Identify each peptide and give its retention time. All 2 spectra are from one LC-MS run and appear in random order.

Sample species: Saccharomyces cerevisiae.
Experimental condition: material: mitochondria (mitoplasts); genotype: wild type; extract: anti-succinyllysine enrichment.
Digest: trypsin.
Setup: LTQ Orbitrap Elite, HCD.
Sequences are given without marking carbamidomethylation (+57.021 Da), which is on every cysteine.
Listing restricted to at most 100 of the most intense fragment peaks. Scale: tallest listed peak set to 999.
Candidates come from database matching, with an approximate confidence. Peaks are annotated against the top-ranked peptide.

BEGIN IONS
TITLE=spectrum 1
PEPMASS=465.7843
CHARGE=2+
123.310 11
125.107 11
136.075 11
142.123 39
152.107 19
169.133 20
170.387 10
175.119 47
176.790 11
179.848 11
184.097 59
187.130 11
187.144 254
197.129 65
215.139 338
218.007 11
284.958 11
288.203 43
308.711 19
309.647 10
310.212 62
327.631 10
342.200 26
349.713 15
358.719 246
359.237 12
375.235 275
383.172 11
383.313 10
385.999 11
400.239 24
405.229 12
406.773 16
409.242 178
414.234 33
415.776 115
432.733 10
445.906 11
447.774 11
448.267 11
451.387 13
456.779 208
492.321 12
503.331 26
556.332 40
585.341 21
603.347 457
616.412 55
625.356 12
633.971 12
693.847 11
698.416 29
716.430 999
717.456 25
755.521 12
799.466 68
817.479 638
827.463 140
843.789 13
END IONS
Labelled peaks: 175.119 (y1 +R), 288.203 (y2 +I), 375.235 (y3 +S), 603.347 (y4 +K[+100.0160]), 716.430 (y5 +L), 358.719 (y5^2), 817.479 (y6 +T), 409.242 (y6^2), 215.139 (b2 +LT), 556.332 (b4 +LK[+100.0160]), 585.341 (y4-H2O), 698.416 (y5-H2O), 349.713 (y5-H2O^2), 799.466 (y6-H2O), 400.239 (y6-H2O^2), 197.129 (b2-H2O), 310.212 (b3-H2O), 625.356 (b5-H2O), 187.144 (a2), 456.779 (precursor-H2O^2), 342.200 (internal LK[+100.0160])
Match: LTLK[+100.0160]SIR
Confidence: high
RT: 93.2 min

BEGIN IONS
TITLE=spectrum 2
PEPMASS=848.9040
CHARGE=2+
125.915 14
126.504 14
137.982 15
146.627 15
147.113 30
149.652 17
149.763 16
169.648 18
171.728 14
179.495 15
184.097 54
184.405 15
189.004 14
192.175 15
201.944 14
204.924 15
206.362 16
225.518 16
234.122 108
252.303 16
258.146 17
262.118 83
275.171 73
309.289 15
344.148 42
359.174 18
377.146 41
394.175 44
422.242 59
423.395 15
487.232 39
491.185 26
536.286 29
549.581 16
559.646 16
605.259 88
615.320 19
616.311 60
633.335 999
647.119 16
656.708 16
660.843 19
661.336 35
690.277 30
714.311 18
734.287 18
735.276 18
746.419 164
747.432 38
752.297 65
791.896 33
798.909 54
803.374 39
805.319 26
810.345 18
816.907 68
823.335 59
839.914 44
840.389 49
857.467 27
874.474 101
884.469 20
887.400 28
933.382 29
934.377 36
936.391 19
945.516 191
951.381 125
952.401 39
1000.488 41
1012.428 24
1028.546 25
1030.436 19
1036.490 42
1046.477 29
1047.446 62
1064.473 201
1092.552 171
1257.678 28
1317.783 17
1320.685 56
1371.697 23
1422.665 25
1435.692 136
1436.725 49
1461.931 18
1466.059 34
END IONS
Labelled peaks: 147.113 (y1 +K), 275.171 (y2 +Q), 422.242 (y3 +F), 536.286 (y4 +N), 633.335 (y5 +P), 746.419 (y6 +I), 874.474 (y7 +Q), 945.516 (y8 +A), 1092.552 (y9 +M[+15.9949]), 1320.685 (y10 +K[+100.0160]), 660.843 (y10^2), 1435.692 (y11 +D), 791.896 (y12^2 +F), 262.118 (b2 +NF), 377.146 (b3 +D), 605.259 (b4 +K[+100.0160]), 752.297 (b5 +M[+15.9949]), 823.335 (b6 +A), 951.381 (b7 +Q), 1064.473 (b8 +I), 258.146 (y2-NH3), 616.311 (y5-NH3), 857.467 (y7-NH3), 1371.697 (y11-CH4SO), 734.287 (b5-H2O), 735.276 (b5-NH3), 805.319 (b6-H2O), 933.382 (b7-H2O), 934.377 (b7-NH3), 1046.477 (b8-H2O), 1047.446 (b8-NH3), 234.122 (a2), 816.907 (precursor-CH4SO^2), 840.389 (precursor-NH3^2), 344.148 (internal DK[+100.0160]), 359.174 (internal PNF), 487.232 (internal PNFQ), 491.185 (internal DK[+100.0160]M[+15.9949])
Match: NFDK[+100.0160]M[+15.9949]AQIPNFQK
Confidence: high
RT: 108.2 min